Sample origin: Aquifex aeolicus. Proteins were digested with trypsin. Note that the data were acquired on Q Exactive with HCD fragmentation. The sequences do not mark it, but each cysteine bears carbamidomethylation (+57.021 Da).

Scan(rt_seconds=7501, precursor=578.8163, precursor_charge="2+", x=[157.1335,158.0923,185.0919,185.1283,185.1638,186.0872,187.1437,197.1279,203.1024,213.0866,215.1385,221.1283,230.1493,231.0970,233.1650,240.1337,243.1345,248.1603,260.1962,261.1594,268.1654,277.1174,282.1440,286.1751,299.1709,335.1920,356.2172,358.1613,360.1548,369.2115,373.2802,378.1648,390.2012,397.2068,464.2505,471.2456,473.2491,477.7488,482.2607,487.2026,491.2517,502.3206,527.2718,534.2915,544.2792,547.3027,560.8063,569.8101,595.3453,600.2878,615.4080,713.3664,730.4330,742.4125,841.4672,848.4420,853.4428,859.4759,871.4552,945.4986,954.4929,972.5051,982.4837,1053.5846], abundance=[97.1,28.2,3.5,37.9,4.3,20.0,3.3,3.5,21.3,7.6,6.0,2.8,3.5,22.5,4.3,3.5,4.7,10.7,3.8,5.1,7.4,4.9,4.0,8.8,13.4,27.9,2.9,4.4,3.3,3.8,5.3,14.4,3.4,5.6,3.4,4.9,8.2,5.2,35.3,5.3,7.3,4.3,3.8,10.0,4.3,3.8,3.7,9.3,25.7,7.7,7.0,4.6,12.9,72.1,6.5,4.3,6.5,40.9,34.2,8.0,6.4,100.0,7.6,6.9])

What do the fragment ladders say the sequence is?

The neutral mass calculated from the precursor m/z 578.8163 and charge 2+ is 1155.618 Da.

With water plus a proton (19.018) as the starting point, the y ladder from the C-terminus reads:
y2 248.1603: +229.1425 = a gap that fits K + T (order open)
y3 335.1920: +87.0317 = S
y4 482.2607: +147.0687 = F
y5 595.3453: +113.0846 = L/I
y6 742.4125: +147.0672 = F
y7 871.4552: +129.0427 = E
y8 972.5051: +101.0499 = T
Gap between the last y ion and the whole peptide (MH+): 184.12 = a gap that fits A + L/I (order open)

Series: b; read from: N-terminus; start: a proton (1.007):
b2 185.1283: +184.1210 = a gap that fits A + L/I (order open)
b3 286.1751: +101.0468 = T

These singly charged ions give only part of the sequence: <gap 184.1210>TEFLFS<gap 229.1425>. L stands for leucine or isoleucine, which have the same mass.

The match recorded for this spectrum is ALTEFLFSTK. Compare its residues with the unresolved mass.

- AL: calculated 184.121, observed 184.1210
- TK: calculated 229.143, observed 229.1425
Its calculated mass is 1155.618 Da, and the precursor gives 1155.618.

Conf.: firm
Fragment assignments: 157.1335 a2; 185.1283 b2; 187.1437 LT-CO internal; 197.1279 LT-H2O internal; 203.1024 TE-CO internal; 213.0866 TE-H2O internal; 215.1385 LT internal; 230.1493 y2-H2O; 231.0970 TE internal; 233.1650 FL-CO internal; 248.1603 y2; 261.1594 FL internal; 268.1654 b3-H2O; 277.1174 EF internal; 286.1751 b3; 335.1920 y3; 360.1548 TEF-H2O internal; 378.1648 TEF internal; 390.2012 EFL internal; 397.2068 b4-H2O; 464.2505 y4-H2O; 477.7488 y8-H2O 2+; 482.2607 y4; 491.2517 LTEF internal; 534.2915 y9-H2O 2+; 544.2792 b5-H2O; 569.8101 precursor-H2O 2+; 595.3453 y5; 742.4125 y6; 853.4428 y7-H2O; 871.4552 y7; 954.4929 y8-H2O; 972.5051 y8